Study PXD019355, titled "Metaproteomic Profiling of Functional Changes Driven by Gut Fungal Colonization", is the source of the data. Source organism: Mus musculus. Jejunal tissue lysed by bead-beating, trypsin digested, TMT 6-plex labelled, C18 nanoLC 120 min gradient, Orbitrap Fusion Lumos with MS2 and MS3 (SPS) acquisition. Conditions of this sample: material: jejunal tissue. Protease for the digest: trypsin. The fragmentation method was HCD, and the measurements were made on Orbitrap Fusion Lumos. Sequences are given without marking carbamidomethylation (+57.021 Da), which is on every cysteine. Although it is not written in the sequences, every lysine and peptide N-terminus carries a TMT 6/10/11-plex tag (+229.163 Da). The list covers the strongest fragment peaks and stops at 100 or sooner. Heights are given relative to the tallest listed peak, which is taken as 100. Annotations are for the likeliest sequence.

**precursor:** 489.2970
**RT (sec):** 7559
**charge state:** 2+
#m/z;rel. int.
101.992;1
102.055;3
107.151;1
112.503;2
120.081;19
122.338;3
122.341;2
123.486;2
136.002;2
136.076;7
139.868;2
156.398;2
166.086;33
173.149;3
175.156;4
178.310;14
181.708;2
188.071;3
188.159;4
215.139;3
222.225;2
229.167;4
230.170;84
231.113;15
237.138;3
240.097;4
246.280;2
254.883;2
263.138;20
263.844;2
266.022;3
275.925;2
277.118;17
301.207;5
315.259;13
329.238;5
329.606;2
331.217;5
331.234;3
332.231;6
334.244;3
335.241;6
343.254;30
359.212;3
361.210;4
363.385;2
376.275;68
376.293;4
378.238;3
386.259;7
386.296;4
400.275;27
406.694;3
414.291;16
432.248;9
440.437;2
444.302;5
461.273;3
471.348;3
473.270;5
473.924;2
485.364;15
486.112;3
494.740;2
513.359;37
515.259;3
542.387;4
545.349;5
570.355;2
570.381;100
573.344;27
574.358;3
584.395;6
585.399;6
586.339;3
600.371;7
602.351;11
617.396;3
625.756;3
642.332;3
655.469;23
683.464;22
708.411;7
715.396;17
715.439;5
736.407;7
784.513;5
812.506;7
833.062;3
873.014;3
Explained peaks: b4 at 570.381, intact tag at 230.170, b3 at 513.359, y1 at 166.086, b1 at 343.254, b2 at 400.275, a5 at 655.469, b5 at 683.464, Imm-F at 120.081, y2-H2O at 277.118, a3 at 485.364, a1 at 315.259, b6 at 812.506, a6 at 784.513, a4 at 542.387, Imm-E at 102.055
ID: LGLGLEF (confidence 0.95)
Modifications: only the fixed ones
Elemental formula: C44[13C]4H77N8[15N]O12
Theoretical neutral mass: 976.5796 Da
Mass error: -0.2 ppm
Matched intensity: 51%
Backbone bonds with an ion: 6 of 6
Termini: one end was not made by the enzyme
Order not fixed by the main ion series: none